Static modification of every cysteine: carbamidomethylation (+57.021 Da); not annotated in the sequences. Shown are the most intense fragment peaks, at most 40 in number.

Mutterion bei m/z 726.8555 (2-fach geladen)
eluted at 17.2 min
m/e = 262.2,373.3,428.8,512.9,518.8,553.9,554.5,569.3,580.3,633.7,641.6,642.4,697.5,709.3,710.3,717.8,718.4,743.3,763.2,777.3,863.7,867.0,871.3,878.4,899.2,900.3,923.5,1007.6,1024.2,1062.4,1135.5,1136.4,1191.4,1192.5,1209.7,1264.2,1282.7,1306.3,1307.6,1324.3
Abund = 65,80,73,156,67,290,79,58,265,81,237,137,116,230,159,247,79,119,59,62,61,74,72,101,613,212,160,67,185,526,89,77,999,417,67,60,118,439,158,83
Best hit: AVEETGRGVYEDK
Probability: 99%
Molecular formula: C61H97N17O24
Theoretical neutral mass: 1451.6892 Da
Explained intensity: 70%
Bonds covered: 8 of 12
Protein match: Aldehyde-alcohol dehydrogenase (C8U37_1337, A0A2T5I843)
Neutral mass: 1451.696 Da
Specificity: one end was not made by the enzyme
Order not shown by the fragments: A1-V2, G6-R7, G8-V9
Fragment annotation: 262.2 = y2 +DK, 553.9 = y4 +YE, 923.5 = y8, 1024.2 = y9 +T, 512.9 = y9^2+, 1282.7 = y11 +EE, 641.6 = y11^2+, 743.3 = b7, 899.2 = b9 +GV, 1062.4 = b10 +Y, 1191.4 = b11 +E, 1306.3 = b12 +D, 373.3 = y3-H2O, 1135.5 = y10-H2O, 569.3 = b6-H2O, 871.3 = a9, 717.8 = p-H2O^2+, 900.3 = b9 isotope, 1192.5 = b11 isotope

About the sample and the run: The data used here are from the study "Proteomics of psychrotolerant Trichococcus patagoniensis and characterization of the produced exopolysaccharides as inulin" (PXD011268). Sample from Trichococcus patagoniensis. Sample details: strain: DSM 18806T; material: cells; treatment: growth at 30 °C; extract: French press lysate, in-gel tryptic digest; fraction: gel slice a. Enzyme used for proteolysis: trypsin. Spectra were recorded on LTQ Orbitrap using CID fragmentation. Fragments were measured at unit resolution, so match them within 0.5 m/z.